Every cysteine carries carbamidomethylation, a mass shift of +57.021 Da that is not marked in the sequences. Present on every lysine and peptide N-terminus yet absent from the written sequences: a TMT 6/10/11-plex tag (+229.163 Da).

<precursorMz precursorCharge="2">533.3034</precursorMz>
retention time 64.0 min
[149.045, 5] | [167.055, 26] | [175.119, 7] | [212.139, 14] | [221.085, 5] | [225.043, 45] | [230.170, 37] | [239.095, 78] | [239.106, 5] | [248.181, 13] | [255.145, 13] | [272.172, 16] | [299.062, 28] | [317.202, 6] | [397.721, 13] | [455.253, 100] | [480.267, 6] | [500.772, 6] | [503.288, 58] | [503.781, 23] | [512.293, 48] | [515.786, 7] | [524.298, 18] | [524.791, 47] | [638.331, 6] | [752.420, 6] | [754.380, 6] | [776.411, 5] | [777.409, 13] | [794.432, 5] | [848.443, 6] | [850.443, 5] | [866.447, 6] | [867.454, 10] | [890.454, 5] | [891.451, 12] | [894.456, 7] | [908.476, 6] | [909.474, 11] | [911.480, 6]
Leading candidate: SYGTRPR, fairly high
Precursor error: -0.7 ppm
Cleavages seen: 5 of 6
Observed mass: 1064.592 Da
Explained peaks: y1 (175.12) | intact tag (230.17) | y2-NH3 (255.15) | y2 (272.17) | b1 (317.20) | b5++ (397.72) | b2 (480.27) | y4-NH3 (512.29) | parent-H2O++ (524.30) | parent-NH3++ (524.79) | b4 (638.33) | b5-NH3 (777.41) | b5 (794.43)

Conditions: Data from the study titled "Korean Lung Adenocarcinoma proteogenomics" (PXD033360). Species of origin: Homo sapiens. Peptides were produced with trypsin as the protease. The peptide ions were fragmented by HCD; the mass spectrometer was Q Exactive.